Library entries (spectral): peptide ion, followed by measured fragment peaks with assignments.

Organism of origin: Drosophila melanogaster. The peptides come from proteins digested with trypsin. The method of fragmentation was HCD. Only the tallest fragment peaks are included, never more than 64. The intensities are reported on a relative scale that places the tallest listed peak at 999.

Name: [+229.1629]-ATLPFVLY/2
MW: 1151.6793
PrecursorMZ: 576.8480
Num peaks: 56
101.497 35
104.937 36
106.106 69
106.108 49
106.110 36
106.114 39
106.154 35
106.641 36
120.081 146 imm. F
120.168 40
120.728 44
131.329 39
132.873 36
136.076 91 imm. Y
138.591 46
140.390 34
157.978 41
160.117 46
160.734 44
165.055 99
182.081 180 y1
185.566 34
188.641 36
206.540 40
217.134 69 internal-PF-CO
230.170 222 whole tag
245.129 44 internal-PF
247.162 35
273.213 84 a1
301.207 248 b1
317.999 40
346.953 39
358.229 86
374.260 114 a2
376.276 45
402.255 562 b2
443.318 58
456.338 45
471.313 122
475.700 34
487.344 248 a3
487.997 37
497.329 78 b3-H2O
500.733 41
515.339 999 b3
586.824 43
612.393 140 b4
674.835 39
684.412 42
731.465 206 a5
735.963 43
745.145 56
751.071 40
759.461 184 b5
815.935 41
1172.797 45
How sure: near certain

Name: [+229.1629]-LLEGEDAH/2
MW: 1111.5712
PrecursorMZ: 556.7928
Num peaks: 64
101.071 35
102.055 91 imm. E
106.104 45
110.072 999 imm. H
112.087 30
115.087 23
116.071 52
120.081 122
120.722 25
136.076 90
138.066 21 y1-H2O
138.584 31
138.586 22
141.066 20
156.077 922 y1
158.093 58
159.077 28 internal-EG-CO
160.727 20
166.061 23
175.119 196
176.160 33
186.153 42
187.071 37 internal-EG
188.160 64
209.104 99 y2-H2O
214.155 30
224.485 22
227.114 115 y2
230.171 449 whole tag
230.177 80
231.098 24
235.108 53
242.150 31
243.134 34 internal-LE
249.123 22
269.125 26
271.627 26
277.119 20
288.203 20
301.984 28
302.099 54 internal-GED
315.259 162 a1
333.215 23
343.253 285 b1
361.210 29
376.276 36
428.345 28 a2
432.246 23
434.203 29
451.230 70
456.338 162 b2
493.240 20
547.275 50
566.257 28
585.381 141 b3
642.403 98 b4
662.302 100
743.451 60 a5
760.749 22
771.447 60 b5
814.488 41
868.462 22 b6-H2O
886.473 133 b6
954.402 21
How sure: near certain

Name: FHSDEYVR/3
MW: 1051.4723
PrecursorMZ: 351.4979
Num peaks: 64
102.055 101 imm. E
103.055 45
106.107 19
107.050 21
110.072 504 imm. H
112.087 44 imm. R-NH3
115.087 27
116.071 115
119.049 168
120.081 229 imm. F
120.728 21
136.076 999 imm. Y
138.066 16
138.589 23
142.098 125
146.060 20
157.109 16 y1-H2O
158.093 201 y1-NH3
166.061 121
170.081 80
173.150 25
175.119 778 y1
179.093 32
180.077 23
188.637 19
197.104 18 internal-HS-CO
198.076 52
201.123 32
202.086 33
203.066 18 internal-SD
212.118 157
215.139 26
224.119 27
224.492 18
225.098 111 internal-HS
230.170 73
235.144 109
237.087 18
239.150 33
247.108 33
255.097 23
256.177 18 y2-H2O
257.140 175 a2
257.161 128 y2-NH3
268.108 262
274.187 660 y2
284.611 61
285.135 620 b2
292.104 67
304.104 21
322.115 44 internal-HSD-H2O
340.125 97 internal-HSD
354.156 28 b3-H2O
368.120 27
372.167 50 b3
376.276 49
431.156 21
437.250 127 y3
452.157 21
487.194 51 b4
504.335 52
548.284 19 y4-H2O
566.296 17 y4
589.295 29
How sure: near certain

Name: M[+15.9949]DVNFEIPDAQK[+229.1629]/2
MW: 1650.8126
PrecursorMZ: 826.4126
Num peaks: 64
110.072 898
115.087 146
116.071 116
120.081 547 imm. F
136.076 679
147.113 218
158.093 140
159.092 75
175.119 513
183.113 78
188.160 79
199.072 168 b2-CH4SO
201.124 127
213.087 124
215.140 79
216.098 150
217.065 83
217.082 91
229.119 145
229.130 86
230.170 999 whole tag
258.146 79
262.119 110
263.070 435 b2
269.089 75
277.119 106
284.124 92 internal-PDA
331.219 132
362.139 234 b3
370.136 126
376.277 357 y1
391.162 84 internal-NFE
412.183 89 b4-CH4SO
475.273 264
504.337 112 y2
522.303 99
546.346 206
568.202 79
574.341 470
575.374 294 y3
589.319 97
635.388 111
673.374 96 y4-NH3
675.390 140
706.426 212
744.924 107
751.913 128
787.453 702 y5
790.416 382
794.932 304
843.487 85
847.479 84
900.536 75 y6
901.550 100
902.480 99
917.461 84
943.470 102
972.527 97
1087.557 130
1202.581 150
1301.652 76
1430.733 97
1431.729 117
1498.717 75
How sure: near certain

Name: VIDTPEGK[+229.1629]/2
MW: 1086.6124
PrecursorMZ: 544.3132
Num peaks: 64
102.055 26 imm. E
106.118 27
106.121 28
106.123 26
110.072 33
120.742 30
120.746 23
136.076 29
138.606 43
138.609 27
143.118 35
144.066 48
158.093 48
160.754 23
169.133 23
171.077 74
171.113 40 internal-TP-CO
173.150 39
175.119 86
181.097 96 internal-TP-H2O
183.113 25
185.165 999 a2
188.160 52
189.087 69 internal-DT-CO
193.097 39
199.071 24 internal-DT-H2O
199.108 186 internal-TP
201.124 35 internal-ID-CO
209.092 28 internal-PE-H2O
213.160 231 b2
213.865 39
213.870 141
217.082 187 internal-DT
227.103 54 internal-PE
229.118 102 internal-ID
230.170 670 whole tag
230.176 42
244.093 23
248.181 27
268.129 25
273.212 49
276.168 27
304.162 49
310.176 30 b3-H2O
328.186 136 b3
330.165 24 internal-IDT
330.200 41 y4(2+)
330.269 27
368.276 22
376.275 264 y1
429.236 25 b4
433.297 682 y2
447.314 26
473.328 29
493.220 23
505.319 26
562.340 464 y3
572.324 56
623.370 37
659.393 477 y4
716.413 31
760.439 45 y5
875.468 32 y6
1075.807 25
How sure: near certain

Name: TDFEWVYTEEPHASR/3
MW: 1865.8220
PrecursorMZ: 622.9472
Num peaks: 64
110.072 65 imm. H
120.081 999 imm. F
132.081 65
136.076 480 imm. Y
145.097 46
147.113 40
157.061 72
159.092 417 imm. W
170.060 58
171.077 179
175.119 133 y1
186.128 69
187.087 68
189.087 170 a2
192.102 55
203.103 53 internal-TE-CO
207.124 41 internal-PH-CO
209.104 42 internal-HA
213.139 36
217.082 310 b2
230.170 334
231.098 75 internal-TE
235.108 127 internal-DF-CO
235.120 158 internal-PH
235.144 96 internal-VY-CO
235.628 54 y4(2+)
237.124 74 internal-YT-CO
241.134 122
247.108 71 internal-YT-H2O
248.181 51
249.053 45
249.124 103 internal-FE-CO
258.161 195 internal-WV-CO
262.151 45 y2
263.103 53 internal-DF
263.139 41 internal-VY
265.119 36 internal-YT
270.124 35
277.119 127 internal-FE
284.154 66 y5(2+)
286.156 61 internal-WV
288.135 58 internal-EW-CO
298.119 83 internal-EW-H2O
315.260 139
316.130 64 internal-EW
333.189 95 y3
343.255 314
364.150 54 b3
376.276 34
377.240 41
414.328 41
442.324 195
453.222 36 y4-NH3
460.334 64
470.248 81 y4
550.274 91 y5-NH3
567.301 569 y5
678.333 36 y6-H2O
696.344 147 y6
825.387 167 y7
926.435 265 y8
985.457 37
1089.499 302 y9
1188.567 79 y10
How sure: near certain